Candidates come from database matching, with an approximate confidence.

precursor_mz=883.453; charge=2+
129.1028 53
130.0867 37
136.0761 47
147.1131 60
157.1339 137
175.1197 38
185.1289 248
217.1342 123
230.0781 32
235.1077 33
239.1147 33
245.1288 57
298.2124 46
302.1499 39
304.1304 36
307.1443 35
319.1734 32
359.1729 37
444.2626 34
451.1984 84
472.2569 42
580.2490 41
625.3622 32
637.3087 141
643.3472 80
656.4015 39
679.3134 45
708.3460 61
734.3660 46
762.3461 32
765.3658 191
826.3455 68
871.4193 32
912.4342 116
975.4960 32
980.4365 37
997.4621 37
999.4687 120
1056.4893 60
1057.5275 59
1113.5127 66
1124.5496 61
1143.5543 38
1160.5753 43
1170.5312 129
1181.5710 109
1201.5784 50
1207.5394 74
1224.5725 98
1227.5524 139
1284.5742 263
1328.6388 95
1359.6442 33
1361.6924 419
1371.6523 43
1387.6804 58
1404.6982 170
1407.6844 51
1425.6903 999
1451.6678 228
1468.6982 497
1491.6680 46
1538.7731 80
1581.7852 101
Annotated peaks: 129.10 -> y1-H2O | 130.09 -> y1-NH3 | 147.11 -> y1 | 157.13 -> a2 | 185.13 -> b2 | 298.21 -> b3 | 302.15 -> int PFG | 307.14 -> y2 | 359.17 -> int PFGG | 451.20 -> y4 | 472.26 -> int PFGGI | 580.25 -> y5 | 679.31 -> y6 | 762.35 -> y7-CH4SO | 826.35 -> y7 | 997.46 -> y8 | 1160.58 -> y11-CH4SO | 1207.54 -> y11-NH3 | 1224.57 -> y11 | 1371.65 -> y12 | 1404.70 -> y13-CH4SO | 1451.67 -> y13-NH3 | 1468.70 -> y13 | 1581.79 -> y14
Candidates:
1) AIIPFGGIK(+43.01)M(+15.99)VEGSC(+57.02)K [0.90]
Modifications: carbamylation on K9, oxidation on M10 and carbamidomethylation on C15 | Formula: C77H128N20O23S2 | Theoretical neutral mass: 1764.8903 Da | Matched intensity: 36% | Backbone bonds with an ion: 11 of 15 | Residues whose order the peaks leave open: A1-I2, G6-I8, G13-S14

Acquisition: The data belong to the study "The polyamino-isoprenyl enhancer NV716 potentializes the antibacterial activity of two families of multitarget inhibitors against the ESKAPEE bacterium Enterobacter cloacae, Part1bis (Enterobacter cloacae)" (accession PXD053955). Source organism: Enterobacter cloacae. Sample details: strain: ATCC 23355; material: cell lysate; extract: streptavidin enrichment of click-labelled proteins. Protease: trypsin. Instrument: Q Exactive Plus. Multiply charged fragments may be listed at their singly charged m/z, since the data were charge-deconvoluted.